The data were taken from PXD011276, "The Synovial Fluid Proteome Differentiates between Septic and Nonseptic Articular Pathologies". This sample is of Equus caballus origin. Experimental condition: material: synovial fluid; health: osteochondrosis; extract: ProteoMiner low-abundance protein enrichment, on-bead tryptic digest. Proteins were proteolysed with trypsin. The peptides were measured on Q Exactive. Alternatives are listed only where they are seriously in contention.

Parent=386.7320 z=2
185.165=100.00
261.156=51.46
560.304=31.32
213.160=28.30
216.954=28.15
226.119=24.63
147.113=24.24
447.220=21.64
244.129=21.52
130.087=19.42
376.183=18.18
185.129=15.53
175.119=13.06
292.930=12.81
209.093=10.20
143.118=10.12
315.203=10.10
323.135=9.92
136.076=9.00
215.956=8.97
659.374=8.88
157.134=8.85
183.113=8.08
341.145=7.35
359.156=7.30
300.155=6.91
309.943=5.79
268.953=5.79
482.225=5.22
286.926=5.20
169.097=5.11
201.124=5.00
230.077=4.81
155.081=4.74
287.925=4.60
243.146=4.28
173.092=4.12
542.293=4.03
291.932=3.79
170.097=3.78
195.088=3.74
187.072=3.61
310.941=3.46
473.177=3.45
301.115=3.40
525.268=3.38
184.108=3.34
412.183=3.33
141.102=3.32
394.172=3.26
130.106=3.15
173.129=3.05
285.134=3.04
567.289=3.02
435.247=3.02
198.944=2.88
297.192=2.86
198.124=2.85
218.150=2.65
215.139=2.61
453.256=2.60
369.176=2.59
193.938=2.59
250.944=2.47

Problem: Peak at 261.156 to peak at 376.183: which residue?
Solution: The gap equals 115.027 and corresponds to aspartate (D), which has a residue mass of 115.027.

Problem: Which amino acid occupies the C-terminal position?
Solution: Lysine, symbol K.

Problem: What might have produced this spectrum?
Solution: IVLADNK
ID confidence: confident, 99%

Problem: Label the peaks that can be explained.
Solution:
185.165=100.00 a_2
261.156=51.46 y_2
560.304=31.32 y_5
213.160=28.30 b_2
216.954=28.15 ?
226.119=24.63 ?
147.113=24.24 y_1
447.220=21.64 y_4
244.129=21.52 y_2-NH3
130.087=19.42 y_1-NH3
376.183=18.18 y_3
185.129=15.53 int LA
175.119=13.06 ?
292.930=12.81 ?
209.093=10.20 ?
143.118=10.12 ?
315.203=10.10 ?
323.135=9.92 ?
136.076=9.00 ?
215.956=8.97 ?
659.374=8.88 y_6
157.134=8.85 int LA-CO
183.113=8.08 ?
341.145=7.35 ?
359.156=7.30 y_3-NH3
300.155=6.91 int LAD
309.943=5.79 ?
268.953=5.79 ?
482.225=5.22 ?
286.926=5.20 ?
169.097=5.11 ?
201.124=5.00 ?
230.077=4.81 int DN
155.081=4.74 ?
287.925=4.60 ?
243.146=4.28 y_2-H2O
173.092=4.12 ?
542.293=4.03 y_5-H2O
291.932=3.79 ?
170.097=3.78 ?
195.088=3.74 ?
187.072=3.61 int AD
310.941=3.46 ?
473.177=3.45 ?
301.115=3.40 int ADN
525.268=3.38 ?
184.108=3.34 ?
412.183=3.33 ?
141.102=3.32 ?
394.172=3.26 ?
130.106=3.15 ?
173.129=3.05 ?
285.134=3.04 ?
567.289=3.02 ?
435.247=3.02 ?
198.944=2.88 ?
297.192=2.86 ?
198.124=2.85 ?
218.150=2.65 ?
215.139=2.61 ?
453.256=2.60 ?
369.176=2.59 ?
193.938=2.59 ?
250.944=2.47 ?

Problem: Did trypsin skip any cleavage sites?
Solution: None.

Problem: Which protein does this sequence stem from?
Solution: Joining chain of multimeric IgA and IgM (A0A9L0RV55), residues 222 to 228 (shared; other genes: 8).

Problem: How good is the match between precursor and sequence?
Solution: That is an error of +0.5 ppm, since the calculated m/z is 386.7318.

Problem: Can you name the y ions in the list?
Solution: y1, y2, y3, y4, y5 and y6.